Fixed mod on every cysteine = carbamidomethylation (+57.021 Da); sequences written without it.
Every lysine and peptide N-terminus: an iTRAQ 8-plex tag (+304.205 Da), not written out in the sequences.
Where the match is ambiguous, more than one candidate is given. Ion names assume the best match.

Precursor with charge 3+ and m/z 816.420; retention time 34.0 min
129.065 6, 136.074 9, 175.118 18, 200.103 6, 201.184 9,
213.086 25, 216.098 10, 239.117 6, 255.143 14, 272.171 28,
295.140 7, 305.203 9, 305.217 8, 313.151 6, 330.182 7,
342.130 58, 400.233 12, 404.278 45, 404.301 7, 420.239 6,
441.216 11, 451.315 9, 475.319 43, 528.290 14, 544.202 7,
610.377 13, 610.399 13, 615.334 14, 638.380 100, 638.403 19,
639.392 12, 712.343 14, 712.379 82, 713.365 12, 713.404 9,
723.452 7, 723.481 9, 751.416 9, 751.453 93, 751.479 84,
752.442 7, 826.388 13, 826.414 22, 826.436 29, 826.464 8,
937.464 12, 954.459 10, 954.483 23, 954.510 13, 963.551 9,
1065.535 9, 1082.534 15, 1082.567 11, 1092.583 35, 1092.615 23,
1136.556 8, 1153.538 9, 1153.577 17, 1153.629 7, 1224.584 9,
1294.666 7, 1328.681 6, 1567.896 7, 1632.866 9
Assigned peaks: {"y1+": 175.12, "y2+": 272.17, "y3+": 400.23, "y4+": 528.29, "y6+": 712.38, "y7+": 826.41, "y8+": 954.48, "y9+": 1082.53, "y10+": 1153.58, "y11+": 1224.58, "b1+": 404.28, "b2+": 475.32, "b3+": 638.38, "b4+": 751.45, "b6+": 963.55, "b7+": 1092.58, "b9+": 1294.67, "y2-NH3+": 255.14, "y8-NH3+": 937.46, "y10-NH3+": 1136.56, "a3+": 610.38, "internal-AQ": 200.10, "internal-PD": 213.09, "internal-SQ": 216.10, "internal-PSQ-H2O": 295.14, "internal-PSQ": 313.15, "internal-PDE": 342.13, "immonium Y": 136.07}
Putative IDs: {"VAYIPDEMAAQQNPSQQPR": 0.99}
Elemental formula: C98[13C]7H167N30[15N]O34S | Matched intensity: 62% | Bond coverage: 16 of 18 | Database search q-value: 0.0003 | Species: Felis catus

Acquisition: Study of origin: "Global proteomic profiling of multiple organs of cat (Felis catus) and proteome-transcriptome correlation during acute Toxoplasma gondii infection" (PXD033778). Sample: Felis catus. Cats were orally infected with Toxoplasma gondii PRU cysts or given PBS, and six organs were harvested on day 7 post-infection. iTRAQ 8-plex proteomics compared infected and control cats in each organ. The proteins underwent trypsin digestion. What were the spectra measured on? TripleTOF 5600.